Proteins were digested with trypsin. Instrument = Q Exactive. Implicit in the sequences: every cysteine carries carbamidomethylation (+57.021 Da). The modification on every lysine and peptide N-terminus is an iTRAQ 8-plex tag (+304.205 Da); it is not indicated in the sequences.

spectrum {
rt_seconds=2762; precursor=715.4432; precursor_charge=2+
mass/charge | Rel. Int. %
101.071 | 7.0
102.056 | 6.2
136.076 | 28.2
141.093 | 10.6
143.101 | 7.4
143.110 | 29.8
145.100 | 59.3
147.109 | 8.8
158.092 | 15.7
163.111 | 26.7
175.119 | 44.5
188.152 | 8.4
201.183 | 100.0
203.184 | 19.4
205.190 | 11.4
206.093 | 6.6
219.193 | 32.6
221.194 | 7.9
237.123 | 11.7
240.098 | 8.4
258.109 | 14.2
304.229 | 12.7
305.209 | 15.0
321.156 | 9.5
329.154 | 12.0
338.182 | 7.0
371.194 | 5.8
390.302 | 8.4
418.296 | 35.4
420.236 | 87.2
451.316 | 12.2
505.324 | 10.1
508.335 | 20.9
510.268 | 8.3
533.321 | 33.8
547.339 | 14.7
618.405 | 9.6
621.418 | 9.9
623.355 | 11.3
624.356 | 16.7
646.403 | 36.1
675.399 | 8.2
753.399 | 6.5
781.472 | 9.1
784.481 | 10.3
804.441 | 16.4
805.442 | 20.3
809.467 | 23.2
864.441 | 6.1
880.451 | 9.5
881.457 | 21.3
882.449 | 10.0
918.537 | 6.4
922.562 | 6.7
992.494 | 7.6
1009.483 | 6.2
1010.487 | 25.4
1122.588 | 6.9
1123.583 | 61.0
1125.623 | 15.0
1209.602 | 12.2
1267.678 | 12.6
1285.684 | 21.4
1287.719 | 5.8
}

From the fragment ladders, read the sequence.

From precursor m/z 715.4432 and charge 2+, the neutral mass comes to 1428.872 Da.

y-ion series, C-terminus onward, starting at 19.018 (water plus a proton):
y1 451.316: +432.298 = K(+304.21)
y2 508.335: +57.019 = G
y3 621.418: +113.083 = L/I
y4 784.481: +163.063 = Y
Delta (MH+ - last y): 645.40 = a gap of unknown composition

Here is the b series, read from the N-terminus and starting from a proton (1.007):
b1 420.236: +419.229 = D with the terminal +304.21
b2 533.321: +113.085 = L/I
b3 646.403: +113.082 = L/I
b4 809.467: +163.064 = Y
Beyond the last b ion, up to the whole peptide (MH+, less water): 602.40 = a gap of unknown composition

This spectrum was matched to DLLYIGK, which has a computed mass of 1428.880 Da. The mass differences alone cannot distinguish L from I.

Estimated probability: 0.99
Peak annotations: b1 at 420.24, b3 at 646.40, b2 at 533.32, immonium Y at 136.08, b4 at 809.47, y2 at 508.34, cleaved tag at 305.21, y1 at 451.32, y4 at 784.48, a2 at 505.32, y3 at 621.42, a3 at 618.41, a4 at 781.47